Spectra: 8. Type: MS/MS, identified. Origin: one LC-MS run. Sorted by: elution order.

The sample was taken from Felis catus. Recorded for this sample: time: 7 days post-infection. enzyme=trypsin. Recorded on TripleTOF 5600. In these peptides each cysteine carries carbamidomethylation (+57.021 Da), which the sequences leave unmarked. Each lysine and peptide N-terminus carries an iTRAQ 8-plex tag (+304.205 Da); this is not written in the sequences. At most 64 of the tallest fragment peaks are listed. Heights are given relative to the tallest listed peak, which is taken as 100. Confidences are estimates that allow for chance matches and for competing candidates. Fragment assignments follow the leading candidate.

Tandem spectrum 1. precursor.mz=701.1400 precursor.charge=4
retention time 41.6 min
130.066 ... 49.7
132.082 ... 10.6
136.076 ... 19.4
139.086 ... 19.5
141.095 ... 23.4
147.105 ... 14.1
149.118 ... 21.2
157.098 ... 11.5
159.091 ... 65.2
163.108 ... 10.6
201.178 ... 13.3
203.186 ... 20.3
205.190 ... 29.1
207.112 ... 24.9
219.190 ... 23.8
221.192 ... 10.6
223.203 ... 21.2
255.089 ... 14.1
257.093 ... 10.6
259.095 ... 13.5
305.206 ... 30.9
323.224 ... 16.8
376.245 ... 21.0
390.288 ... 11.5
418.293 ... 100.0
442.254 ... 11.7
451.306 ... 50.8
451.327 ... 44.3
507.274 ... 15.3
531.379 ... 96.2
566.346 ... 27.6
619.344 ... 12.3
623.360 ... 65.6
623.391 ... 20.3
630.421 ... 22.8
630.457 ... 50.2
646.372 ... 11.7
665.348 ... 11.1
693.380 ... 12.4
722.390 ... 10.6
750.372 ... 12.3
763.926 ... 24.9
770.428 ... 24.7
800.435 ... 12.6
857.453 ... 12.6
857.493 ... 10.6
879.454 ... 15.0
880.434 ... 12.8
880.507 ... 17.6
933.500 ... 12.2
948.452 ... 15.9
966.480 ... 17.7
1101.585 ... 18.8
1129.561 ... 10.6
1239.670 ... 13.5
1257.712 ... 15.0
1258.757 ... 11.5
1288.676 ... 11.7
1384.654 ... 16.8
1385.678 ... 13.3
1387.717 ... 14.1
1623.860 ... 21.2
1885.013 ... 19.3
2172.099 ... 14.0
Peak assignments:
y1 +K 451.327
y2 +D 566.346
y3 +G 623.360
y4 +F 770.428
y5 +S 857.453
y17 2172.099
b1 +I 418.293
b2 +L 531.379
b3 +V 630.457
imm Y 136.076
imm W 159.091
Proposed peptide: ILVPSTGYPRPTATWSFGDK, probable
Modified residues: only the fixed ones
Molecular formula: C116[13C]14H201N31[15N]2O35
Monoisotopic mass: 2800.5373 Da
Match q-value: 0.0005
Taxon: Felis catus

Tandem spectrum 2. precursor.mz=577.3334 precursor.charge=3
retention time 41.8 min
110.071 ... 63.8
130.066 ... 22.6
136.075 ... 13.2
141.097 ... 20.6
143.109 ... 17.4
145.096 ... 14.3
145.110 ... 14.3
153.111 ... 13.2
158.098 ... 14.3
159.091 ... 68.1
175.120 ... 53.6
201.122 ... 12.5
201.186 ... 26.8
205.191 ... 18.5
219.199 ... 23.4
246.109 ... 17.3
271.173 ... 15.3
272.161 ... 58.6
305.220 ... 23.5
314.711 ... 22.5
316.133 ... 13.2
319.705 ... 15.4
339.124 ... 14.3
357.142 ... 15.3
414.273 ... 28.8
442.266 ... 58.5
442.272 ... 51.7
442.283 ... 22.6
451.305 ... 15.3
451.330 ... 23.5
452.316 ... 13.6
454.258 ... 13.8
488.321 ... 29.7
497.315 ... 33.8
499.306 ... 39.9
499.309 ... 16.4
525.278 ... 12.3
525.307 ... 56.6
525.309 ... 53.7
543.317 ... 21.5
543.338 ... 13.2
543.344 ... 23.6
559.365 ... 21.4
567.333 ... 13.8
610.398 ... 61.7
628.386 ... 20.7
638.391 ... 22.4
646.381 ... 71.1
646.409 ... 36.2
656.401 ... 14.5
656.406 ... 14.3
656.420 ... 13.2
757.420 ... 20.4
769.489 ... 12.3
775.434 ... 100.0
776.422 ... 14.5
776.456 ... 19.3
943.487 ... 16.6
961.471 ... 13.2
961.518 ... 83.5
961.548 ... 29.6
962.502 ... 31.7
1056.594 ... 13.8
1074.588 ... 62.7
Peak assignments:
y1 +R 175.120
y4 +SLL 488.321
y5 +A 559.365
y6 +S 646.381
y7 +E 775.434
y8 +W 961.518
y9 +L 1074.588
b1 +H 442.272
b2 +T 543.317
b2++ 272.161
b3 +I 656.406
b4 +L 769.489
y2-NH3 271.173
y6-H2O 628.386
y7-H2O 757.420
y8-H2O 943.487
y9-H2O 1056.594
b2-H2O 525.309
b3-H2O 638.391
b3-H2O++ 319.705
a1 414.273
internal SL 201.122
internal SAS 246.109
internal WE 316.133
imm H 110.071
imm W 159.091
Proposed peptide: HTILWESASLLR, secure
Modified residues: only the fixed ones
Molecular formula: C72[13C]7H128N21[15N]O21
Monoisotopic mass: 1728.9830 Da
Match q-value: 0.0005
Taxon: Felis catus

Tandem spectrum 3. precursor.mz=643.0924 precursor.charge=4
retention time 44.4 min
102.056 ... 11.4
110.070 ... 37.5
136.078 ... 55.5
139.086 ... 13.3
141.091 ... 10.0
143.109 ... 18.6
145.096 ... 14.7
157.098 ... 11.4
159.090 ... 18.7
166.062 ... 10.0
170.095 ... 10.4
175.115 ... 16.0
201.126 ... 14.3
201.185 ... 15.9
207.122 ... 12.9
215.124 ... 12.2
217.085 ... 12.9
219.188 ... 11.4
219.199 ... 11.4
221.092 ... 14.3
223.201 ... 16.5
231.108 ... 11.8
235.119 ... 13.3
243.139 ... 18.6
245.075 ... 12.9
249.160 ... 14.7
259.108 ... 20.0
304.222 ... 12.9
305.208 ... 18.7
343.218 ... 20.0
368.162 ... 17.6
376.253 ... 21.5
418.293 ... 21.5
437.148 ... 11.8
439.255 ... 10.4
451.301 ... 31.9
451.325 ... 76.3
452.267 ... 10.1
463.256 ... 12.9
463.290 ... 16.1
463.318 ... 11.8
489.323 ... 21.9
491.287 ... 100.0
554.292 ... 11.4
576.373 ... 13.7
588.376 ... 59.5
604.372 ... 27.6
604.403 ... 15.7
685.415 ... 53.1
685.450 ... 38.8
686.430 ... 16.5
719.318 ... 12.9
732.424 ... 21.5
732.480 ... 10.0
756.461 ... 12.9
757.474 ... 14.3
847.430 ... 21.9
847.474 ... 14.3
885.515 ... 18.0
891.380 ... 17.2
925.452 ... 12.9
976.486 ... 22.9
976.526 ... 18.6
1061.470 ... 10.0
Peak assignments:
y1 +K 451.325
y2 +H 588.376
y3++ +P 343.218
y4 +A 756.461
y5 +E 885.515
b1 +W 491.287
b2 +I 604.372
b3 +Q 732.424
b4 +D 847.474
b5 +E 976.486
a1 463.290
a2 576.373
imm H 110.070
imm Y 136.078
imm W 159.090
tag ion 305.208
Proposed peptide: WIQDEVEFGYIEAPHK, secure
Modified residues: only the fixed ones
Molecular formula: C106[13C]14H177N27[15N]2O33
Monoisotopic mass: 2568.3474 Da
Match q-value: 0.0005
Taxon: Felis catus

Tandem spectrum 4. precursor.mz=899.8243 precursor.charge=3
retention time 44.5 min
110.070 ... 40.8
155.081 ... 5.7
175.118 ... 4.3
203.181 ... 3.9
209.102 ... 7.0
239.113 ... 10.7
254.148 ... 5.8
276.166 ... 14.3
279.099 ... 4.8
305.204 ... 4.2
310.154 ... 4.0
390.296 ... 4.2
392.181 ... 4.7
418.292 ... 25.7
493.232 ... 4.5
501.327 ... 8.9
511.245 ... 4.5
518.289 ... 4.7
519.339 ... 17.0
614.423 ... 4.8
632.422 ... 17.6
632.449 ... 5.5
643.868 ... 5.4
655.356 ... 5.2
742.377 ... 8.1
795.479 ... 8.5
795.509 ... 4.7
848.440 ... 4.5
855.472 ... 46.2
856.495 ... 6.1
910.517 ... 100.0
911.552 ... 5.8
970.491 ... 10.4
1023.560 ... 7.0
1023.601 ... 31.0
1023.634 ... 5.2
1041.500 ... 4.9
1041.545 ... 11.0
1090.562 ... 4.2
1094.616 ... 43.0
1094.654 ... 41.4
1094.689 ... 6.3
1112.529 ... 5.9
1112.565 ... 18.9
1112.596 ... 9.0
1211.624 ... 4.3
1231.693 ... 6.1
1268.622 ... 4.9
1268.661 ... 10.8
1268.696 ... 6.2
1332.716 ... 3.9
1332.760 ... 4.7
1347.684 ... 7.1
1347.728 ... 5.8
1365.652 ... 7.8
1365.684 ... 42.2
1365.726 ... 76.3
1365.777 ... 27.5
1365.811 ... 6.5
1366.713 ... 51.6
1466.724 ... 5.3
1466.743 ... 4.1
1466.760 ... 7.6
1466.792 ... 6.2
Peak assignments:
y1 +R 175.118
y2 +T 276.166
y4 +IE 518.289
y5 +H 655.356
y6 +S 742.377
y7 +L 855.472
y8 +D 970.491
y9 +A 1041.545
y10 +A 1112.565
y11 +V 1211.624
y12 +G 1268.661
y13 +P 1365.726
y14 +T 1466.760
b1 +L 418.292
b2 +T 519.339
b3 +L 632.422
b4 +Y 795.479
b5 +D 910.517
b6 +I 1023.601
b7 +A 1094.654
b8 +H 1231.693
b9 +T 1332.760
y13-H2O 1347.684
b2-H2O 501.327
b3-H2O 614.423
a1 390.296
internal PG 155.081
internal AH 209.102
internal HT 239.113
internal PGV 254.148
internal YD 279.099
internal LYD 392.181
imm H 110.070
Proposed peptide: LTLYDIAHTPGVAADLSHIETR, secure
Modified residues: only the fixed ones
Molecular formula: C113[13C]7H193N32[15N]O37
Monoisotopic mass: 2696.4440 Da
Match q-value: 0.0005
Taxon: Felis catus

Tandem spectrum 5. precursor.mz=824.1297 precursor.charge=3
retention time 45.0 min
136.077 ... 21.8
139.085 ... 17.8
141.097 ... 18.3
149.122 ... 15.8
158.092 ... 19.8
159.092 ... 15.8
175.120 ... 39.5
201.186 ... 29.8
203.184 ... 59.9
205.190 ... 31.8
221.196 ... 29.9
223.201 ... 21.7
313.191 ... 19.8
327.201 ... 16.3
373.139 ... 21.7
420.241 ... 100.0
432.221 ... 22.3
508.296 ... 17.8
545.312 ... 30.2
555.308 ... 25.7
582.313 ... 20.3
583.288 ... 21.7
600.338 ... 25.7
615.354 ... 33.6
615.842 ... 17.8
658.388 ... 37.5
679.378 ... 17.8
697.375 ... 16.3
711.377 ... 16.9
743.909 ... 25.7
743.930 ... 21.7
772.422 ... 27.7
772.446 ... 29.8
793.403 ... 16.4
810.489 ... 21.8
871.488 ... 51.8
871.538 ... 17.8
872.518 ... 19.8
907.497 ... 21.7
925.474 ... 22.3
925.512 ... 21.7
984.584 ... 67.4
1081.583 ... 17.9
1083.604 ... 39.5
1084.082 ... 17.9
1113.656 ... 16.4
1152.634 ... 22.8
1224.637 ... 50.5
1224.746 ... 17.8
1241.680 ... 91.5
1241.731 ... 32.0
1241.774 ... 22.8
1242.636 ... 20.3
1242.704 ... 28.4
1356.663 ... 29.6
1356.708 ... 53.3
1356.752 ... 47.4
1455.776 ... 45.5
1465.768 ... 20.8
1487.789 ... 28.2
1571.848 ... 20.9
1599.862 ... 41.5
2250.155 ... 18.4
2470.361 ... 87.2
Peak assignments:
y1 +R 175.120
y3 +QE 432.221
y4 +I 545.312
y5 +I 658.388
y6 +N 772.422
y7 +V 871.488
y8 +I 984.584
y10 +QE 1241.680
y11 +D 1356.708
y12 +V 1455.776
b1 +D 420.241
b3++ +YK 508.296
b5++ +VD 615.354
b6++ +Q 679.378
b7++ +E 743.909
b8 +I 1599.862
y1-NH3 158.092
y10-NH3 1224.637
a2 555.308
precursor 2470.361
internal IVN 327.201
imm Y 136.077
Proposed peptide: DYKVDQEIVNIIQER, secure
Modified residues: only the fixed ones
Molecular formula: C95[13C]14H180N28[15N]2O34
Monoisotopic mass: 2469.3689 Da
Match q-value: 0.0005
Taxon: Felis catus

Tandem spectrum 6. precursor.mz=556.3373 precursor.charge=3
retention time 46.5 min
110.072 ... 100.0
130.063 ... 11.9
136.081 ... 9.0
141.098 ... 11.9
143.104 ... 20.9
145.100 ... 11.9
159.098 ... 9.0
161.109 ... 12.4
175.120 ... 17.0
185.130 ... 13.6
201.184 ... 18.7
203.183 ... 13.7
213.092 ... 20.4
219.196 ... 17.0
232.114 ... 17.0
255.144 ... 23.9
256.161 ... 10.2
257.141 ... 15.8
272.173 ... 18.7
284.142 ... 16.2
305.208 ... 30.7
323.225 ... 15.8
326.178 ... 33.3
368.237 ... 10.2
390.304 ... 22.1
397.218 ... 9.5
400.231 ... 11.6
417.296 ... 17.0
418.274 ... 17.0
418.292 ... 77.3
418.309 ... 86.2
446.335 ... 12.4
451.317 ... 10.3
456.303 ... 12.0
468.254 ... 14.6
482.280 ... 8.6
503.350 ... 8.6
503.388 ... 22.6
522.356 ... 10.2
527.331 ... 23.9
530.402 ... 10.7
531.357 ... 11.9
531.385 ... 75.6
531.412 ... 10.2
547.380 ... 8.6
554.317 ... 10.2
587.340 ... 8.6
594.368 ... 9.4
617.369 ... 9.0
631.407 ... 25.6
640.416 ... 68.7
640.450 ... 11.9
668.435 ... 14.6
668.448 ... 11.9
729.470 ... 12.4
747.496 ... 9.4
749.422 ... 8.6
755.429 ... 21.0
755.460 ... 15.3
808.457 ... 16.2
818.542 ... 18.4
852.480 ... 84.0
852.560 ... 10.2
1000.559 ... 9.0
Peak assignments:
y1 +R 175.120
y2 +P 272.173
y5 +AAL 527.331
y6 +L 640.416
y7 +D 755.429
y8 +P 852.480
b1 +L 418.292
b2 +L 531.385
b3 +H 668.435
y2-NH3 255.144
a1 390.304
a2 503.388
a3 640.450
internal LA 185.130
imm H 110.072
Proposed peptide: LLHFPDLAALPR, secure
Modified residues: only the fixed ones
Molecular formula: C72[13C]7H127N20[15N]O18
Monoisotopic mass: 1665.9873 Da
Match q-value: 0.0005

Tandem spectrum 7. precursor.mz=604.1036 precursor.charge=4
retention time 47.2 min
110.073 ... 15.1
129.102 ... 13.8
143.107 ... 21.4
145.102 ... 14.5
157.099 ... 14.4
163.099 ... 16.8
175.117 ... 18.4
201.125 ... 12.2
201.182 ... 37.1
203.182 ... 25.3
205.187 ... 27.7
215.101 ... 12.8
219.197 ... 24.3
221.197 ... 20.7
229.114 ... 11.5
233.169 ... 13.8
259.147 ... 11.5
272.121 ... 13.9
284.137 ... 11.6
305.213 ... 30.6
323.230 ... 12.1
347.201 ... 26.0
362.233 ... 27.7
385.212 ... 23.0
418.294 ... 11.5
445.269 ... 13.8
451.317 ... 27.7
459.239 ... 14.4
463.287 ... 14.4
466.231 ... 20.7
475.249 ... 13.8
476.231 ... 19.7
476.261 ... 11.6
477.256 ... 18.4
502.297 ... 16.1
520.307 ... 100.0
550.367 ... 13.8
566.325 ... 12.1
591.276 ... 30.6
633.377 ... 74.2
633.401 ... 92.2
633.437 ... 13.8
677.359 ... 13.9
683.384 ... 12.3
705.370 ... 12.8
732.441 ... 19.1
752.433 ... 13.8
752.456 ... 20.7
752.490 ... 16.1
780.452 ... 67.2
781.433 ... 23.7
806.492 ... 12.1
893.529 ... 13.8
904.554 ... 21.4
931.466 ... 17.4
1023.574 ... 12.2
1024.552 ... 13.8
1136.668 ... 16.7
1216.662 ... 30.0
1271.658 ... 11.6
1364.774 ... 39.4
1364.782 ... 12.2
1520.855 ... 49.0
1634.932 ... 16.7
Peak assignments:
y1 +R 175.117
y3 +AT 347.201
y5 +DE 591.276
y6 +K 1023.574
y7 +I 1136.668
y9 +DL 1364.774
y11 +GV 1520.855
b1 +G 362.233
b2 +T 463.287
b3 +G 520.307
b4 +L 633.377
b5 +F 780.452
b6 +I 893.529
y11-NH3++ 752.433
b2-H2O 445.269
b3-H2O 502.297
a5 752.456
internal GVD 272.121
tag ion 305.213
Proposed peptide: GTGLFIGVDLIKDEATR, secure
Modified residues: only the fixed ones
Molecular formula: C94[13C]14H181N27[15N]2O32
Monoisotopic mass: 2412.3838 Da
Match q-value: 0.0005
Taxon: Felis catus

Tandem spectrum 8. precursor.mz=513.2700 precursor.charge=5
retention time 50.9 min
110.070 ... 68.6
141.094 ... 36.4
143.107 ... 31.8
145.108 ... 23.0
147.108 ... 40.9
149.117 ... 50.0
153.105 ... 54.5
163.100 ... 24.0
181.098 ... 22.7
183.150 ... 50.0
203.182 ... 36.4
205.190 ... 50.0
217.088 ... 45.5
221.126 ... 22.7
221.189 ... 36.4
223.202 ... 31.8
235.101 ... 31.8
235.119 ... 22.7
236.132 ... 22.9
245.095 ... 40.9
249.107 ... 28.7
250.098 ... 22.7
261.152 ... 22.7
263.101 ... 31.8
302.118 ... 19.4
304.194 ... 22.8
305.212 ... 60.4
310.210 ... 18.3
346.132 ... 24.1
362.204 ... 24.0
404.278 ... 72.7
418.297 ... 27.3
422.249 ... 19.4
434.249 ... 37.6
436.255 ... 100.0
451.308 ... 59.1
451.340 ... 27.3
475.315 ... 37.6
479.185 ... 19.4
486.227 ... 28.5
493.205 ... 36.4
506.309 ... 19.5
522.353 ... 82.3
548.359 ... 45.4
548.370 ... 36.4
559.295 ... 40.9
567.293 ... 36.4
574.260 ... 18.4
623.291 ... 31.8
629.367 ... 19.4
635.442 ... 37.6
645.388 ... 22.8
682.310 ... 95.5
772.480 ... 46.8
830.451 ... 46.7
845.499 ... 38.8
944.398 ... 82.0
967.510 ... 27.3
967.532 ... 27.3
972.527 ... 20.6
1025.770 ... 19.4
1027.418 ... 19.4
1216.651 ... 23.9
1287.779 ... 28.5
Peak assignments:
y2 +AK 522.353
y3 +I 635.442
y8++ 629.367
b1 +M 436.255
b2 +M 567.293
b3 +D 682.310
b5 +FD 944.398
internal TFL 362.204
imm H 110.070
tag ion 305.212
Proposed peptide: MMDFDTFLPM[Oxidation]LQHIAK, probable
Modified residues: oxidation on M10
Molecular formula: C102[13C]14H184N26[15N]2O30S3
Monoisotopic mass: 2561.3306 Da
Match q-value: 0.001
Taxon: Felis catus